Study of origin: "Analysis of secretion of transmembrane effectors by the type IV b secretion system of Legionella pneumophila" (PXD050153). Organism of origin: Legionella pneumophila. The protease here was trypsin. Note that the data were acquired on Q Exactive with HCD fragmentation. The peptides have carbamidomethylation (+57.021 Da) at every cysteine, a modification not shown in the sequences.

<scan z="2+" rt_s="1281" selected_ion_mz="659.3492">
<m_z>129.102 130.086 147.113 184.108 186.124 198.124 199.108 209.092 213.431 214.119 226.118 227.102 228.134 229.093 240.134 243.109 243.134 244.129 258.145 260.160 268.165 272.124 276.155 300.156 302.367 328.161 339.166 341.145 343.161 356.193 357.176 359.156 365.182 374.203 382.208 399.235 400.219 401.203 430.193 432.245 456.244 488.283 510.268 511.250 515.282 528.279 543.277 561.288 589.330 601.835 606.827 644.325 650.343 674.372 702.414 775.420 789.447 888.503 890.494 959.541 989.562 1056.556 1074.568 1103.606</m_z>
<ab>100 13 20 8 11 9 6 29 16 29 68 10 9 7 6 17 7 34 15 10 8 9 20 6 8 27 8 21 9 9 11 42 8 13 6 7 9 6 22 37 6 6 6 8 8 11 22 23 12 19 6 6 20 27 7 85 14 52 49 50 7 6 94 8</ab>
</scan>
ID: DKDALTLEGVEK
Conf.: 99%
Modifications: none
Precursor mass error: +1.1 ppm
Explained intensity: 66%
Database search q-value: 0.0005
From protein: Septum site-determining protein MinD (minD, A0A2S6EY78)
Protein positions: 93-104
Protein's organism: Legionella pneumophila
Assignments: y1-H2O 129.102, y1-NH3 130.086, y1 147.113, b2-H2O 226.118, b2-NH3 227.102, int LE 243.134, b2 244.129, y2-H2O 258.145, y2 276.155, int DAL 300.156, b3-H2O 341.145, b3 359.156, int DALT 401.203, b4 430.193, y4 432.245, a5 515.282, b5 543.277, y5 561.288, y11 2+ 601.835, b6 644.325, prec-H2O 2+ 650.343, y6 674.372, y7 775.420, y8 888.503, y9 959.541, y10-H2O 1056.556, y10 1074.568